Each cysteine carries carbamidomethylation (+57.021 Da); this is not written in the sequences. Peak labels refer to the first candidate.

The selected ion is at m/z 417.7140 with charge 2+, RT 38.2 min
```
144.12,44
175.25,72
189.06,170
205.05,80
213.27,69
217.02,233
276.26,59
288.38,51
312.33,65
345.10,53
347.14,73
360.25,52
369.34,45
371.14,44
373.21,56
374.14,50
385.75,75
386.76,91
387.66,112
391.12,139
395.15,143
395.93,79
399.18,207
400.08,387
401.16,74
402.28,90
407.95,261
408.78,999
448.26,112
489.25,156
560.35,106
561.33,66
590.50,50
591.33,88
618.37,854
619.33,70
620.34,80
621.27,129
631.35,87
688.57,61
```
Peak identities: 448.26: y4 | 618.37: y6 | 360.25: y7++ | 217.02: b2 | 189.06: a2 | 408.78: parent-H2O++ | 619.33: y6 isotope
Match: DTGLDVSK
Assignment confidence: 0.99
Other candidates: none
Modified residues: none
Monoisotopic mass: 833.4131 Da
Mass error: +0.5 ppm
Backbone bonds with an ion: 3 of 7
Source protein: Chaperone protein DnaK (dnaK, A0AAE6KSK2)
Location: 240-247
Precursor neutral mass: 833.413 Da

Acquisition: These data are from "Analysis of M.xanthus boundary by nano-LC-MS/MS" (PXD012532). Sample source (organism): Myxococcus xanthus DK 1622. Colony cells at interaction zone scraped from CTT agar, sonicated in PBS, reduced/alkylated, filter desalted, trypsin in-solution digest, ZipTip C18; nano-LC C18 (Reprosil) 120 min gradient, LTQ Orbitrap Velos Pro, DDA top10 CID. Recorded for this sample: strain: DK1622; material: colony cells from interaction zone; medium: CTT agar (1.5%); pairing: wild type with wild type (non-boundary); genotype: wild type. Enzyme used for proteolysis: trypsin. For these measurements the instrument was LTQ Orbitrap Velos and fragmentation was done by CID. Expect fragment mass errors of up to 0.5 m/z.